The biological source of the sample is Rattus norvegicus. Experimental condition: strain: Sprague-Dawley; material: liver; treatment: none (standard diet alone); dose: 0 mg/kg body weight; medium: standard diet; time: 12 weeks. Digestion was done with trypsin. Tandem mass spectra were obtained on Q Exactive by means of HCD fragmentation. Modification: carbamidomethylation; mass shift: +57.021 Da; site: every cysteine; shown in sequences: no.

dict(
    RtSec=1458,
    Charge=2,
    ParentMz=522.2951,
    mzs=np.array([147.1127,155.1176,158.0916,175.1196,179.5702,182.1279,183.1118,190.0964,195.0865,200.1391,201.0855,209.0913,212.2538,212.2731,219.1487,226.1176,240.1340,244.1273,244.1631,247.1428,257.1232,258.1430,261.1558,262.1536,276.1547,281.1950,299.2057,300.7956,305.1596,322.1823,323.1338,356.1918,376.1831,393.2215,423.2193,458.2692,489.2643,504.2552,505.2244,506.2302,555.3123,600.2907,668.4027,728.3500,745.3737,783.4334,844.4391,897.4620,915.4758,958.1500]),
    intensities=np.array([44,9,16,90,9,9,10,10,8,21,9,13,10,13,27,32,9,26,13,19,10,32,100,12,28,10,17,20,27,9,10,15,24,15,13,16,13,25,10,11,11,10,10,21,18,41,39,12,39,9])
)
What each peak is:
ion	m/z
y1+ +K	147.1127
y2+ +N	261.1558
y3+ +D	376.1831
y4+ +L	489.2643
y6+ +QQ	745.3737
y7+ +V	844.4391
y8+ +A	915.4758
b2+ +KA	200.1391
b3+ +V	299.2057
b5+ +QQ	555.3123
b6+ +L	668.4027
b7+ +D	783.4334
b8+ +N	897.4620
y2-NH3+	244.1273
y5-NH3+	600.2907
y6-NH3+	728.3500
b2-H2O+	182.1279
b2-NH3+	183.1118
b3-H2O+	281.1950
int. QQ	257.1232
int. VQQ	356.1918
Match: KAVQQLDNK - 99%
Chemical formula: C44H78N14O15; Mass error: -1.4 ppm; Explained intensity: 49%; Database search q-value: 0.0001; From protein: UPF0729 protein C18orf32 homolog (B1WC88); Protein positions: 35-43; Taxon: Rattus norvegicus; Order taken from the database: none